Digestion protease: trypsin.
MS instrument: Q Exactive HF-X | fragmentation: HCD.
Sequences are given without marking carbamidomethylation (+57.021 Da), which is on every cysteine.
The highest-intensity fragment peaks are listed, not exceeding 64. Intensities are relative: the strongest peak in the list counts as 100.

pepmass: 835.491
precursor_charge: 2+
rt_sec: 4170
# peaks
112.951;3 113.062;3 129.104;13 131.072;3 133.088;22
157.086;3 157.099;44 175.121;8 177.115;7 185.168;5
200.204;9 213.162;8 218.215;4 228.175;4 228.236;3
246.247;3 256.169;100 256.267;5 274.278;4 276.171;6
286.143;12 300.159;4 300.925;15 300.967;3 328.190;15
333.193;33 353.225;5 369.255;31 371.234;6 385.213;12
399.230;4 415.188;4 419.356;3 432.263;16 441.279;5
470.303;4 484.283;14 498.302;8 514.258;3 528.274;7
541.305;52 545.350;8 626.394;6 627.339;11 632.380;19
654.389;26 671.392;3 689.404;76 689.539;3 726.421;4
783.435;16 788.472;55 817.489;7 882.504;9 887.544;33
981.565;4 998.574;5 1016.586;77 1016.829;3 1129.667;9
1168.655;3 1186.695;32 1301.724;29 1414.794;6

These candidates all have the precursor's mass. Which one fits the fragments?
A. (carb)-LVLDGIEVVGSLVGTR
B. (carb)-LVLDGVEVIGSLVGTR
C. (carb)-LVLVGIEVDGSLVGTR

A = (carb)-LVLDGIEVVGSLVGTR. Matched fragment ions of the b and y series: 21 for A, 17 for B and 13 for C.

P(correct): 0.90
Ions assigned:
a1	129.104
b1	157.099
y1	175.121
int VL-CO	185.168
int VL	213.162
a2	228.175
b2	256.169
y2	276.171
int LDG	286.143
int GIE	300.159
int VLD	328.190
y3	333.193
b3	369.255
int LVGT	371.234
int VLDG	385.213
int LDGI	399.230
int DGIE	415.188
y4	432.263
int IEVV	441.279
b4	484.283
b5	541.305
y5	545.350
a6	626.394
y6	632.380
b6	654.389
y7-H2O	671.392
y7	689.404
b7	783.435
y8	788.472
b8	882.504
y9	887.544
y10-H2O	998.574
y10	1016.586
y11	1129.667
y12	1186.695
y13	1301.724